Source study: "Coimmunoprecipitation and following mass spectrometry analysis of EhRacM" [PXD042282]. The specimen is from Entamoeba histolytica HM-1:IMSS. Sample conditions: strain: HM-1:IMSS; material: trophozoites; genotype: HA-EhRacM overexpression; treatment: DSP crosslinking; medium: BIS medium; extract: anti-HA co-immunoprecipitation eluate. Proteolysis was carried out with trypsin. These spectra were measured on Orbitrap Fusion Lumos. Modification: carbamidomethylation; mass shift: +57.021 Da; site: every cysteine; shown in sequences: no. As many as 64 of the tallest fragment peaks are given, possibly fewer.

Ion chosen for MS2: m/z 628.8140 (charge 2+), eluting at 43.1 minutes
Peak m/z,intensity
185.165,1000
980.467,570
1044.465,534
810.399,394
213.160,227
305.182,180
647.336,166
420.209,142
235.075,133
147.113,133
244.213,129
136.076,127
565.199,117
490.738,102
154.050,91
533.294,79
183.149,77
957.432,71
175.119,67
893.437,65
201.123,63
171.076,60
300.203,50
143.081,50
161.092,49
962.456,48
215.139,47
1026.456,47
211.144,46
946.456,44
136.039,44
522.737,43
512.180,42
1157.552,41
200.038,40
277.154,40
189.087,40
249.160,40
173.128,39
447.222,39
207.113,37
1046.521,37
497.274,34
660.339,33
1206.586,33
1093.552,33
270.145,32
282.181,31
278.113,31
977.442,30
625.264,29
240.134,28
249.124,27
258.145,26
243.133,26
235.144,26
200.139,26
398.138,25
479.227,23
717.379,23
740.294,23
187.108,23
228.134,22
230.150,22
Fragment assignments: {"Imm-Y": 136.08, "y1+": 147.11, "int. IS-CO": 173.13, "a2+": 185.17, "int. NI-CO": 200.14, "int. IS": 201.12, "b2+": 213.16, "int. NI": 228.13, "y2-H2O+": 230.15, "int. SM[Oxidation]": 235.08, "y5-H2O++": 258.15, "int. YN": 278.11, "b3-H2O+": 282.18, "y3+": 305.18, "int. SM[Oxidation]Y": 398.14, "y4+": 420.21, "b4+": 447.22, "y9-CH4SO++": 490.74, "int. SM[Oxidation]YN": 512.18, "y9++": 522.74, "y5+": 533.29, "y6+": 647.34, "b6-CH4SO+": 660.34, "y7+": 810.40, "y8-CH4SO+": 893.44, "y8+": 957.43, "y9-CH4SO+": 980.47, "y9-H2O+": 1026.46, "y9+": 1044.47, "b10-CH4SO+": 1046.52, "y10-CH4SO+": 1093.55, "y10+": 1157.55}
Matches:
1) VISM[Oxidation]YNIDGTK [99%]
Calculated monoisotopic mass: 1255.6118 Da; Intensity explained: 75%; Backbone bonds with an ion: 9 of 10; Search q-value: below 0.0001; From protein: Glycosyltransferase, putative (EHI_085980, C4M353); Observed mass: 1255.613 Da; Order not fixed by the main ion series: G9-T10